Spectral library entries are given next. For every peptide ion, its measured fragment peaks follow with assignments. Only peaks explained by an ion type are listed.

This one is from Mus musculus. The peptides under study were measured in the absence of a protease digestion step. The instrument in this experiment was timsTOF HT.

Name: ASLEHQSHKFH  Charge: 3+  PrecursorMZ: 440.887
254.1464 117 b3-H2O
303.1420 371 y2
380.1921 275 int. LEH
383.1912 207 b4-H2O
413.2299 101 y3-H2O
417.2082 313 y10+++
431.2389 278 y3
434.8784 90 prec-H2O+++
460.7281 999 y7++
467.2274 222 int. SLEH
500.7522 95 b9-H2O++
516.2449 641 y8-H2O++
516.7387 93 y8-NH3++
525.2483 801 y8++
568.2971 174 y4
573.2798 109 y9-NH3++
573.7808 150 y9-NH3++ 13C
581.7933 486 y9++
582.2906 492 y9++ 13C
616.2996 110 y10-H2O++
625.3109 874 y10++
655.3311 368 y5
766.3643 99 y6-NH3
783.3887 115 y6
Confidence: 99%